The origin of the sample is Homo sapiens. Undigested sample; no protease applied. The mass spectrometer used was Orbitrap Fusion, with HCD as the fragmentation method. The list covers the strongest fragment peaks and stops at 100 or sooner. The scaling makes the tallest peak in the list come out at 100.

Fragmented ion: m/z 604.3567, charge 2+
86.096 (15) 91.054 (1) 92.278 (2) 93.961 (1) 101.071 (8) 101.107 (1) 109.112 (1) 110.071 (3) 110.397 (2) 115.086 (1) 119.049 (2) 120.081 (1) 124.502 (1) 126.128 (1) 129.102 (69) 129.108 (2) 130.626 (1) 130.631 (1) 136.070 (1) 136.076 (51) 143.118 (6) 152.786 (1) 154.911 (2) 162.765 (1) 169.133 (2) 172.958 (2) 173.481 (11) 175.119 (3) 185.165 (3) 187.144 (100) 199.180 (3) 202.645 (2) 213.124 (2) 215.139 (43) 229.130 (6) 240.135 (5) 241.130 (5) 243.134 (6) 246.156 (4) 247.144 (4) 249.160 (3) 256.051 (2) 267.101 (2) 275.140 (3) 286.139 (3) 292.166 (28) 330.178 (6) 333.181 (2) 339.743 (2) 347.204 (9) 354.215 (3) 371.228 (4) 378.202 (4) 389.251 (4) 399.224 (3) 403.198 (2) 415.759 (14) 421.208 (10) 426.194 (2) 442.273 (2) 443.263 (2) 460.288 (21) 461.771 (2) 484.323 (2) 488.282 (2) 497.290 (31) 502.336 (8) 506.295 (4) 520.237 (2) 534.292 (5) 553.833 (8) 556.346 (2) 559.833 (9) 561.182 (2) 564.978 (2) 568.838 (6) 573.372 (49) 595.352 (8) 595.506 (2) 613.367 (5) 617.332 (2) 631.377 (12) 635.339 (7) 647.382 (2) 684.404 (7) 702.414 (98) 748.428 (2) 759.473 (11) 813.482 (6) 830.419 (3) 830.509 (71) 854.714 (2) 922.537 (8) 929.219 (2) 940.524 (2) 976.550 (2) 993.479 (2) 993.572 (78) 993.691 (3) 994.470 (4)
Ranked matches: {"TLYKEILTRA": "99%"}
Calculated mass: 1206.6972 Da; Error: +1.3 ppm; Intensity explained: 73%; Bonds covered: 9 of 9; Residues whose order the peaks leave open: none
Explained peaks: 86.096: immonium L/I, 101.107: immonium K, 136.076: immonium Y, 187.144: a(2), 215.139: b(2), 229.130: y(2)-NH3, 243.134: EI internal, 246.156: y(2), 292.166: YK internal, 330.178: y(3)-NH3, 347.204: y(3), 371.228: KEI internal, 378.202: b(3), 403.198: YKE-H2O internal, 415.759: y(7)(2+), 421.208: YKE internal, 442.273: y(4)-H2O, 443.263: y(4)-NH3, 460.288: y(4), 484.323: ILTR internal, 488.282: b(4)-H2O, 497.290: y(8)(2+), 506.295: b(4), 534.292: LYKE internal, 553.833: y(9)(2+), 556.346: y(5)-NH3, 559.833: b(9)(2+), 573.372: y(5), 595.352: parent-H2O(2+), 617.332: b(5)-H2O, 635.339: b(5), 684.404: y(6)-H2O, 702.414: y(6), 748.428: b(6), 813.482: y(7)-NH3, 830.509: y(7), 976.550: y(8)-NH3, 993.572: y(8)